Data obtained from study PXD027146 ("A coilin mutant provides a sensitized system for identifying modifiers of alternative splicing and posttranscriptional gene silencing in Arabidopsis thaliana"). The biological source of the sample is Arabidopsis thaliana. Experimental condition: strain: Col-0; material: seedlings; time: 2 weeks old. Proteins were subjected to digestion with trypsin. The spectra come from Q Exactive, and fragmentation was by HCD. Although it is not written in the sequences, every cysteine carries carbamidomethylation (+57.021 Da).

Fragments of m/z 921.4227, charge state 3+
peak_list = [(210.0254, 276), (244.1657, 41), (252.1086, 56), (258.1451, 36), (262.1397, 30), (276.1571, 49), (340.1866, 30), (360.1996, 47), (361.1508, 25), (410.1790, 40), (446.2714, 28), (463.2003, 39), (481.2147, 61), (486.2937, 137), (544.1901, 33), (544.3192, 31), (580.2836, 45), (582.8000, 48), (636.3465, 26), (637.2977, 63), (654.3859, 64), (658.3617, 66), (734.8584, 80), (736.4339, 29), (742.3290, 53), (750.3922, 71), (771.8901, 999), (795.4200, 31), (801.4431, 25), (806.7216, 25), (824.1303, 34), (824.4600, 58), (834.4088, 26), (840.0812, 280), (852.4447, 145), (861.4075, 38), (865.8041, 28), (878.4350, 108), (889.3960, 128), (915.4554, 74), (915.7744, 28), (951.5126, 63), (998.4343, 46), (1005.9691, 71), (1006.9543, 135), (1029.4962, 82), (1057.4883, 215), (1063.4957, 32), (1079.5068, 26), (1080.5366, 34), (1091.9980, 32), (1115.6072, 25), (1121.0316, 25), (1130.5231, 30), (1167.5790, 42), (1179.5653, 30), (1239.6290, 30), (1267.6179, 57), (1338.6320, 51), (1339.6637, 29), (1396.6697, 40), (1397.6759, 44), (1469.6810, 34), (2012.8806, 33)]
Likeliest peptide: [Carbamyl]-AHGTAVGLPSEDDMGNSEVGHNALGAGR
Probability: 85%
Other contenders: none in contention
Formula: C111H176N38O43S
Calculated mass: 2761.2474 Da
Share of listed intensity explained: 26%
Cleavages seen: 17 of 27
Stretches of unproven order: A1-H2, G3-T4, P9-E11, G15-N16, A23-L24, G25-R28
Fragment matches: 252.1086 = b2 | 360.1996 = y4 | 410.1790 = b4 | 463.2003 = b5-H2O | 481.2147 = b5 | 544.1901 = internal PSEDD | 544.3192 = y6 | 580.2836 = b6 | 637.2977 = b7 | 658.3617 = y7 | 750.3922 = b8 | 795.4200 = y8 | 852.4447 = y9 | 951.5126 = y10 | 998.4343 = y20-NH3 2+ | 1006.9543 = y20 2+ | 1063.4957 = b11 | 1080.5366 = y11 | 1091.9980 = y22 2+ | 1167.5790 = y12 | 1338.6320 = y14 | 1469.6810 = y15 | 2012.8806 = y20